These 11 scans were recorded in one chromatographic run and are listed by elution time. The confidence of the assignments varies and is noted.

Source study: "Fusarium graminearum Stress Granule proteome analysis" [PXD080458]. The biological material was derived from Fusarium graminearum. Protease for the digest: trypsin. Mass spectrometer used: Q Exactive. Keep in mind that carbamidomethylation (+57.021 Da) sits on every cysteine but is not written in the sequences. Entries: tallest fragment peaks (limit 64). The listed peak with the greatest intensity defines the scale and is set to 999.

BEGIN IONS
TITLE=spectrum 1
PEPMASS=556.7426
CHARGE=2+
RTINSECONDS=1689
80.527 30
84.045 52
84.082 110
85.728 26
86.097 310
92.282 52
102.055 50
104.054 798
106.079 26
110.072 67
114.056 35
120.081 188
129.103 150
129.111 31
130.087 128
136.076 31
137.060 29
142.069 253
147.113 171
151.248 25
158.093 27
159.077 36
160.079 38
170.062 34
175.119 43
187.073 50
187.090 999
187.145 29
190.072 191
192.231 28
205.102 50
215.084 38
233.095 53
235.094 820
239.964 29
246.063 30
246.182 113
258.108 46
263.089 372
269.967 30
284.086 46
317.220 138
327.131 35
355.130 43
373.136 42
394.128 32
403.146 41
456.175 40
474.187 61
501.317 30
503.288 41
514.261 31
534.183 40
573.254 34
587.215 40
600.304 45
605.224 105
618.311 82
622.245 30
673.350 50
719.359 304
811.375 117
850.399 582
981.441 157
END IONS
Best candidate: MMMTS(fo)GEAVK
Match probability: 0.90
Error: -0.5 ppm
Peaks accounted for:
235.094 → a2
104.054 → imm M
850.399 → y8
263.089 → b2
719.359 → y7
147.113 → y1
981.441 → y9
129.103 → y1-H2O
317.220 → y3
130.087 → y1-NH3
246.182 → y2
84.082 → imm K-NH3
618.311 → y6
233.095 → int(MT)
84.045 → imm E-H2O
102.055 → imm E
187.073 → int(GE)
205.102 → int(MT-CO)
258.108 → int(GEA)
600.304 → y6-H2O
373.136 → int(S(fo)GEA)
503.288 → y5
403.146 → int(TS(fo)GE)
215.084 → int(MT-H2O)
159.077 → int(GE-CO)
394.128 → b3

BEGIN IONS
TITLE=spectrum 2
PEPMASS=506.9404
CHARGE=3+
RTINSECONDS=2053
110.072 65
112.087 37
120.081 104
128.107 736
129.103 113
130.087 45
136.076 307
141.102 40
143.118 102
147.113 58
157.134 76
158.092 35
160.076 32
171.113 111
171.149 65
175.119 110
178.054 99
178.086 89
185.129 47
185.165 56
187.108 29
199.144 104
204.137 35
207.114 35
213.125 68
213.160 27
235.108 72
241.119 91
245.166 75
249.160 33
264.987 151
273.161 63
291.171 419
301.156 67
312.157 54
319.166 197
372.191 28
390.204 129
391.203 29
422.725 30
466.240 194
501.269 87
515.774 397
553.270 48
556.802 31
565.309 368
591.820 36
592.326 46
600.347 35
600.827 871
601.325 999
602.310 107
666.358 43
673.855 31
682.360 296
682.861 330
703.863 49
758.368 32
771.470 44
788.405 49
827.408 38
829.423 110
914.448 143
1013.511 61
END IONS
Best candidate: (ac)-LYAVVSSRPGQSGR
Match probability: 0.85
Error: +2.8 ppm
Peaks accounted for:
601.325 → b11 2+ M+1
600.827 → b11 2+
128.107 → a1
291.171 → a2
515.774 → y10 2+
565.309 → y11 2+
682.861 → y13 2+ M+1
136.076 → imm Y
682.360 → y13 2+
319.166 → b2
466.240 → y9 2+
914.448 → y9-NH3
390.204 → b3
171.113 → int(AV)
175.119 → y1
199.144 → int(VV)
143.118 → int(AV-CO)
501.269 → p-NH3 3+
235.108 → int(YA)
301.156 → y6 2+
171.149 → int(VV-CO)
1013.511 → y10-NH3
592.326 → b11-H2O 2+ M+1
827.408 → y8-NH3
112.087 → imm R-NH3
591.820 → b11-H2O 2+
207.114 → int(YA-CO)
158.092 → y1-NH3
422.725 → y8 2+
187.108 → int(VS)
372.191 → b3-H2O

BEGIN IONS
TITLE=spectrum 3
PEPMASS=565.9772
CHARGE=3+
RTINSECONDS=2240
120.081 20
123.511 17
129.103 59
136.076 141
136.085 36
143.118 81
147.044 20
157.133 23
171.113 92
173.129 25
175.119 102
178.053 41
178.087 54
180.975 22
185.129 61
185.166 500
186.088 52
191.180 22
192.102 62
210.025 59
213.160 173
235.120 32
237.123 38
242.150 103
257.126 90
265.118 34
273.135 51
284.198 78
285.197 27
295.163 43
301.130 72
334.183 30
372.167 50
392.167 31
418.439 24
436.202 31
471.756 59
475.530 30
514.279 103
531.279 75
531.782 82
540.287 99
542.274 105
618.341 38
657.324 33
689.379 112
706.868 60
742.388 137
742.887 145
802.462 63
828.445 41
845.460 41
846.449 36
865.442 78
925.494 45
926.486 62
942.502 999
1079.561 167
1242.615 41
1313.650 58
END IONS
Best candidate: VIAVAYHPSNNE(me)LVR
Match probability: 0.80
Peaks accounted for:
942.502 → y8
185.166 → a2
213.160 → b2
1079.561 → y9
742.887 → y13 2+ M+1
136.076 → imm Y
742.388 → y13 2+
242.150 → int(AVA)
175.119 → y1
540.287 → y9 2+
171.113 → int(AV)
531.782 → y9-H2O 2+ M+1
143.118 → int(AV-CO)
284.198 → b3
531.279 → y9-H2O 2+
301.130 → int(YH)
185.129 → int(IA)
706.868 → y12 2+
471.756 → y8 2+
1313.650 → y11
273.135 → int(YH-CO)
372.167 → int(AYH)
845.460 → y7
1242.615 → y10
235.120 → int(HP)
157.133 → int(IA-CO)

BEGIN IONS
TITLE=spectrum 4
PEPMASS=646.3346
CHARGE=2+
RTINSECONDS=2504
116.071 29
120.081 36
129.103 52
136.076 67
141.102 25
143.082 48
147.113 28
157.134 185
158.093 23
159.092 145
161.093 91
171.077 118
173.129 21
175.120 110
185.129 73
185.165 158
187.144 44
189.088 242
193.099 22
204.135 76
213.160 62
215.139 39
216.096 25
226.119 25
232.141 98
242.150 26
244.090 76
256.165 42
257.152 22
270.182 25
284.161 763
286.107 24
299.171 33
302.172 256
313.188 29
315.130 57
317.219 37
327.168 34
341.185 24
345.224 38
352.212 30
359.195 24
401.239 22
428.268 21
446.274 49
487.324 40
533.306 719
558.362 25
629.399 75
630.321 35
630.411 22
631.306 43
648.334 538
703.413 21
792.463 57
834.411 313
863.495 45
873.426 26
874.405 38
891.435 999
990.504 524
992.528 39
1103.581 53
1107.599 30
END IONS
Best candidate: STIVGWN(deam)STIGR
Match probability: 0.99
Error: -1.7 ppm
Peaks accounted for:
891.435 → y8
284.161 → b3-H2O
533.306 → y5
648.334 → y6
990.504 → y9
834.411 → y7
302.172 → b3
189.088 → b2
185.165 → int(IV-CO)
159.092 → imm W
171.077 → b2-H2O
175.120 → y1
232.141 → y2
161.093 → a2
213.160 → int(IV)
1103.581 → y10
446.274 → y4
187.144 → int(TI-CO)
631.306 → y6-NH3
215.139 → int(TI)
345.224 → y3
874.405 → y8-NH3
630.321 → y6-H2O
873.426 → y8-H2O
270.182 → int(IVG)
359.195 → int(STIG)
158.093 → y1-NH3
401.239 → b4
428.268 → y4-H2O

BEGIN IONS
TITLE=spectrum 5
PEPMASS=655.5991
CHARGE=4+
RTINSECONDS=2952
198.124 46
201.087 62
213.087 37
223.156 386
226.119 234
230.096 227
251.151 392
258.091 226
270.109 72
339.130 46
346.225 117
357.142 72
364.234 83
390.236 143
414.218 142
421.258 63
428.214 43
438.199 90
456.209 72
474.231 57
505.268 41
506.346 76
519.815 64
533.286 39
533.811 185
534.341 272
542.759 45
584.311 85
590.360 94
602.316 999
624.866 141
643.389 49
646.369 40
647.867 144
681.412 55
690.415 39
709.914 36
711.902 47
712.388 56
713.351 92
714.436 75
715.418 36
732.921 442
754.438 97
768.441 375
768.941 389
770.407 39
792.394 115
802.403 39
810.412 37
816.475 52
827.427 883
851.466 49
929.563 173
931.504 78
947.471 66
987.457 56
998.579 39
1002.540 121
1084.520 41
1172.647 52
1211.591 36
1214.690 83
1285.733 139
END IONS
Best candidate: HILGLPIGQHIS(fo)IGAPCPQPDGSVK
Match probability: 0.90
Error: +1.3 ppm
Peaks accounted for:
602.316 → y6
827.427 → y8
732.921 → b14 2+
251.151 → b2
768.941 → b15 2+ M+1
223.156 → a2
768.441 → b15 2+
534.341 → b5
226.119 → int(PQ)
230.096 → int(PC-CO)
258.091 → int(PC)
533.811 → b10 2+
929.563 → b9
647.867 → b12 2+
390.236 → y4
414.218 → y8 2+
346.225 → b3-H2O
590.360 → b11 2+
713.351 → y7-NH3
438.199 → int(PQPD)
584.311 → y6-H2O
364.234 → b3
506.346 → a5
456.209 → int(PDGSV)
270.109 → int(PDG)
357.142 → int(PDGS)
421.258 → b4
987.457 → y9
198.124 → int(PQ-CO)
542.759 → y10 2+
1084.520 → y10
505.268 → y5
646.369 → int(PIGQHI)
533.286 → int(PIGQH)
213.087 → int(PD)

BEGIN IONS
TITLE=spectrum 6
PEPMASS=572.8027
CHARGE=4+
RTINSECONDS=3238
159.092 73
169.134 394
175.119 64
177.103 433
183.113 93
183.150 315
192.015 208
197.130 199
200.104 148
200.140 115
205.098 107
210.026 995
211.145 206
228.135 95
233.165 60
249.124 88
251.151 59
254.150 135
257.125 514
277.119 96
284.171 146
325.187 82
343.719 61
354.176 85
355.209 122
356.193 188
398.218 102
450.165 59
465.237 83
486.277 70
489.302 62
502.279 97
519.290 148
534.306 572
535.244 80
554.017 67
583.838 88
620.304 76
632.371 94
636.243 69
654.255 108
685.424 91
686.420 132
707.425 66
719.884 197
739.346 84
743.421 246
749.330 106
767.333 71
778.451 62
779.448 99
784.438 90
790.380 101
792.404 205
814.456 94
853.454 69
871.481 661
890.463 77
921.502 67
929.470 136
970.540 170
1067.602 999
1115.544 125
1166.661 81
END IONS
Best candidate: GFYGGN(deam)GIVGAQVPVGAGLAFAHK
Match probability: 0.90
Error: +2.9 ppm
Peaks accounted for:
1067.602 → y11
871.481 → y9
534.306 → y11 2+
257.125 → int(GAQ)
177.103 → a2
743.421 → y7
356.193 → int(VGAQ)
970.540 → y10
284.171 → y2
254.150 → int(PVG)
355.209 → y3
654.255 → b7
205.098 → b2
749.330 → b8-H2O
502.279 → y4
228.135 → int(VGA)
814.456 → y8
583.838 → y12 2+
739.346 → a8
325.187 → int(QVP)
1166.661 → y12
767.333 → b8
636.243 → b7-H2O

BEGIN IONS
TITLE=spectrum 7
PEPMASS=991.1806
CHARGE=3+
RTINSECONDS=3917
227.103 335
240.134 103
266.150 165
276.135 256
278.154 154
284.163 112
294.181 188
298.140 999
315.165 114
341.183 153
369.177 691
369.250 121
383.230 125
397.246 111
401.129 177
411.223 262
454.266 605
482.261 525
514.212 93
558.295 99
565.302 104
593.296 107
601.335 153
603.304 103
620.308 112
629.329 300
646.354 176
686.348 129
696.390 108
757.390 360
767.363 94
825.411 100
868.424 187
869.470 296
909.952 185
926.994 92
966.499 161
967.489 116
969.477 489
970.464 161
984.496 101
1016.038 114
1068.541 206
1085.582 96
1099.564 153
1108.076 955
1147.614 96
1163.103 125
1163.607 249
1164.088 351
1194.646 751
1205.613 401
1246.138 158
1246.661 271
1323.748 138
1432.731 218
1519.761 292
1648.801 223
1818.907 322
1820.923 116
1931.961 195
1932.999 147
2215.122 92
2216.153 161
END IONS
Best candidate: APEALFQPSVLGLESGGIHVTTFNS(fo)IMK
Match probability: 0.85
Error: +1.3 ppm
Peaks accounted for:
298.140 → b3
1108.076 → y21 2+
369.177 → b4
454.266 → a5
482.261 → b5
969.477 → y8
757.390 → b7
227.103 → int(PE)
1818.907 → y17
629.329 → b6
1519.761 → y14
411.223 → int(PEAL)
276.135 → int(FQ)
1163.607 → y22-H2O 2+ M+1
1648.801 → y15
1432.731 → y13
1068.541 → y9
868.424 → y7
909.952 → y17 2+
266.150 → int(PSV-H2O)
966.499 → y18 2+
278.154 → y2
341.183 → a4
1099.564 → y21-NH3 2+
601.335 → a6
686.348 → int(PEALFQ)
1163.103 → y22-H2O 2+
315.165 → int(SGGI)
1016.038 → y19 2+
284.163 → int(PSV)
620.308 → y5
397.246 → int(PSVL)
603.304 → y10 2+
558.295 → int(PEALF)

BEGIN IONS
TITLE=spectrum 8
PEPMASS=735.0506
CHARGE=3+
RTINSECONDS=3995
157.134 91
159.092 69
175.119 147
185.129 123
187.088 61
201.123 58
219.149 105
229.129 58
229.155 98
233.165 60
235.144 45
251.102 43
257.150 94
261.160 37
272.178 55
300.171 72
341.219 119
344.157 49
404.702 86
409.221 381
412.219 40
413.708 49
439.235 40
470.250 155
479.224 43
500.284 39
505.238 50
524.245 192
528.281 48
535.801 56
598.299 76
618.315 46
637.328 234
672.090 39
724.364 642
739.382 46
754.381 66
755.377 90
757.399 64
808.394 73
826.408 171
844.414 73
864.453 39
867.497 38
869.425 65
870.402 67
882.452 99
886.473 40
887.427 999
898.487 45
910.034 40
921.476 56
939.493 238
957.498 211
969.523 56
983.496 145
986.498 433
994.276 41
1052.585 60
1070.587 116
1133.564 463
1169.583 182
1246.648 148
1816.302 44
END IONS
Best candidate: LASGGAAGATSLLFVYSLDYAR
Match probability: 0.99
Error: -1.0 ppm
Peaks accounted for:
887.427 → y7
724.364 → y6
1133.564 → y9
986.498 → y8
409.221 → y3
939.493 → b12-H2O
637.328 → y5
957.498 → b12
524.245 → y4
826.408 → b11-H2O
1246.648 → y10
175.119 → y1
185.129 → b2
1070.587 → b13
157.134 → a2
844.414 → b11
870.402 → y7-NH3
869.425 → y7-H2O
1052.585 → b13-H2O
233.165 → int(LF-CO)
229.129 → y2-NH3
201.123 → int(SL)
528.281 → b7
739.382 → b10-H2O
251.102 → int(YS)
439.235 → b6-H2O
500.284 → a7
261.160 → int(LF)

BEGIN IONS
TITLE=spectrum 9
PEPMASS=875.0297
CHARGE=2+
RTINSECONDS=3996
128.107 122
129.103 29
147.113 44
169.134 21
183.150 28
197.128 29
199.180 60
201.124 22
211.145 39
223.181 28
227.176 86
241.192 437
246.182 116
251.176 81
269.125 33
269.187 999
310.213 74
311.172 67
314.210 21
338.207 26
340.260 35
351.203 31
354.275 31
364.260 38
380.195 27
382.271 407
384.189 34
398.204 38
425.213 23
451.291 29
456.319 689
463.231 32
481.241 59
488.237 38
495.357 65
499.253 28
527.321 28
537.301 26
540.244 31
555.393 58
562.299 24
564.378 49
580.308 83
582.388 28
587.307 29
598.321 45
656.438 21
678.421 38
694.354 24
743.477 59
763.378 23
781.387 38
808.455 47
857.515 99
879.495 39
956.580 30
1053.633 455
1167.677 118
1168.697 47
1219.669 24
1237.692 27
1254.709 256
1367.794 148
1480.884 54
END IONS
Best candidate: (ac)-LLIISNPVNSTVPIVK
Match probability: 0.85
Error: +0.0 ppm
Peaks accounted for:
269.187 → b2
456.319 → y4
1053.633 → y10
241.192 → a2
382.271 → b3
1254.709 → y12
1367.794 → y13
128.107 → a1
1167.677 → y11
246.182 → y2
857.515 → y8
227.176 → int(LI)
251.176 → b2-H2O
310.213 → int(VPI)
311.172 → int(NPV)
495.357 → b4
199.180 → int(LI-CO)
555.393 → y5
1480.884 → y14
564.378 → b5-H2O
598.321 → int(PVNSTV)
147.113 → y1
211.145 → int(PI)
364.260 → b3-H2O
398.204 → int(SNPV)
678.421 → b6-H2O
340.260 → int(LII)
354.275 → a3
956.580 → y9
129.103 → y1-H2O
197.128 → int(PV)
582.388 → b5
527.321 → y10 2+
183.150 → int(PI-CO)
499.253 → int(PVNST)
1237.692 → y12-NH3
425.213 → int(NPVN)
201.124 → int(IS)
314.210 → int(IIS)
169.134 → int(PV-CO)
656.438 → y6

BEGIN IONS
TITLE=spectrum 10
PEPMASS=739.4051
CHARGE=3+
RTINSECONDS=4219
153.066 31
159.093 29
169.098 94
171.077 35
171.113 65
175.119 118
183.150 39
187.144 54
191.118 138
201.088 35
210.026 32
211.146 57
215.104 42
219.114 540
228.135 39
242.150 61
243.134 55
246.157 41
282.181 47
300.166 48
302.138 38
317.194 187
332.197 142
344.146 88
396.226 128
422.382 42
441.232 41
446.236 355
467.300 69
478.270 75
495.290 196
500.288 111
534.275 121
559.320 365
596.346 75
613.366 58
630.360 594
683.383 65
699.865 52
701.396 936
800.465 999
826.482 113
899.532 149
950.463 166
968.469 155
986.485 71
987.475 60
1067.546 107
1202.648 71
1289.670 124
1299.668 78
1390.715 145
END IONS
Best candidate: FAIPAINVTSS(fo)STVVAALEAAR
Match probability: 0.35
Lower-ranked matches: FAIPAINVTSSS(fo)TVVAALEAAR (prob. 0.35); FAIPAINVTSSST(fo)VVAALEAAR (prob. 0.10)
Peaks accounted for, assuming the first:
800.465 → y8
701.396 → y7
630.360 → y6
219.114 → b2
559.320 → y5
446.236 → y4
495.290 → int(PAINV)
317.194 → y3
899.532 → y9
1390.715 → y14
332.197 → b3
191.118 → a2
396.226 → int(PAIN)
1289.670 → y13
175.119 → y1
826.482 → b8
500.288 → b5
169.098 → int(PA)
1299.668 → b13-H2O
1202.648 → y12
683.383 → y7-H2O
171.113 → int(VA)
242.150 → int(VAA)
613.366 → b6
211.146 → int(IP)
243.134 → int(LE)
300.166 → y3-NH3
282.181 → int(AIP)
246.157 → y2
228.135 → int(IN)
183.150 → int(IP-CO)
201.088 → int(EA)

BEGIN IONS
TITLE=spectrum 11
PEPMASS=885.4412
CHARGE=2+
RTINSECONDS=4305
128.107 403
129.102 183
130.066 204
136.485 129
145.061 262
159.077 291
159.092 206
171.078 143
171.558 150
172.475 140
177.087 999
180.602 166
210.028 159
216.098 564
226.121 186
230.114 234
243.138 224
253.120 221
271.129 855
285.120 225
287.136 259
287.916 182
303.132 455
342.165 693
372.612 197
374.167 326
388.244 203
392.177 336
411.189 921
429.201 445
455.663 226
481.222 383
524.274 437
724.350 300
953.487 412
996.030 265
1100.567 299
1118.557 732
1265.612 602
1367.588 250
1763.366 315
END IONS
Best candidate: (ac)-IDASIDKWFFISGASA
Match probability: 0.40
Peaks accounted for:
177.087 → y2
411.189 → b4-H2O
271.129 → b2
1118.557 → b9
342.165 → b3
1265.612 → b10
216.098 → int(SGA)
303.132 → int(SGAS)
429.201 → b4
524.274 → b5-H2O
128.107 → a1
481.222 → int(WFF)
392.177 → y5
374.167 → y5-H2O
159.077 → y2-H2O
145.061 → int(SG)
287.136 → y4-H2O
230.114 → y3-H2O
243.138 → a2
253.120 → b2-H2O
159.092 → imm W